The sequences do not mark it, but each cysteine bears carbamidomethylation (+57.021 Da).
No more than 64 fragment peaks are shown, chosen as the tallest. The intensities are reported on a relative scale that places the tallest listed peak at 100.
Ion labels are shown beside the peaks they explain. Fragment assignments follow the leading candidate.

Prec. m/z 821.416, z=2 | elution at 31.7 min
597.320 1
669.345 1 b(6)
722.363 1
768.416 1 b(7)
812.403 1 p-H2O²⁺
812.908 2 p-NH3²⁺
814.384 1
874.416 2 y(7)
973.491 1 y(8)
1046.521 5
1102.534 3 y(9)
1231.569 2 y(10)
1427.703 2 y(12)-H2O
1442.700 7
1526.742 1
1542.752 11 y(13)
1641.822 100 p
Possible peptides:
- VPTLEEVNDELVER	0.90
Mods: none | Explained intensity: 88% | Bonds covered: 5 of 13 | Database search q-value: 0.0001

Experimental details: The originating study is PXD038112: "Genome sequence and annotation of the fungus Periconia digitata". The biological material was derived from Periconia digitata. Recorded for this sample: strain: Y3 (CNCM I-4278); material: mycelium. Cleaved with trypsin. What were the spectra measured on? timsTOF Pro.